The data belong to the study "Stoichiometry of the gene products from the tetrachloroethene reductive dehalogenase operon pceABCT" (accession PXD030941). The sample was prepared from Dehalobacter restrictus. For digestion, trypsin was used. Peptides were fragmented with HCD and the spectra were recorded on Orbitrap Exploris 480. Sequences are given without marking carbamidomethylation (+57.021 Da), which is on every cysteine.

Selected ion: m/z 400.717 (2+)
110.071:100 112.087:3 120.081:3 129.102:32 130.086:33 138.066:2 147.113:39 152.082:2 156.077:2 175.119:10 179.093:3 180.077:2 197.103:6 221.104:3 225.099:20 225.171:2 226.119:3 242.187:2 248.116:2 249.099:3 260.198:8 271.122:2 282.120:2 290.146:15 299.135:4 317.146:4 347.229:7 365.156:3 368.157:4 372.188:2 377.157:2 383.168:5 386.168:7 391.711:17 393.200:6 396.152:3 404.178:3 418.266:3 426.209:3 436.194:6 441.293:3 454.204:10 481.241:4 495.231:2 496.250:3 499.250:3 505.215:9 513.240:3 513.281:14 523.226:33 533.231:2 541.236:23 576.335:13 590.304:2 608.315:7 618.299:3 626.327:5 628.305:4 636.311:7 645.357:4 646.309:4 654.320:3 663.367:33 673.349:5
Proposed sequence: HSGTASIK, 0.99
Modified residues: none
Molecular formula: C33H57N11O12
Bond coverage: 7 of 7
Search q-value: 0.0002
Organism: Dehalobacter restrictus
Peak labels:
| m/z | ion |
|---|---|
| 147.113 | y1 |
| 260.198 | y2 |
| 347.229 | y3 |
| 418.266 | y4 |
| 576.335 | y6 |
| 663.367 | y7 |
| 225.099 | b2 |
| 282.120 | b3 |
| 383.168 | b4 |
| 454.204 | b5 |
| 541.236 | b6 |
| 271.122 | b6^2 |
| 654.320 | b7 |
| 129.102 | y1-H2O |
| 130.086 | y1-NH3 |
| 242.187 | y2-H2O |
| 645.357 | y7-H2O |
| 365.156 | b4-H2O |
| 436.194 | b5-H2O |
| 523.226 | b6-H2O |
| 636.311 | b7-H2O |
| 197.103 | a2 |
| 426.209 | a5 |
| 513.240 | a6 |
| 626.327 | a7 |
| 391.711 | precursor-H2O^2 |
| 317.146 | int SGTA |
| 110.071 | H immonium |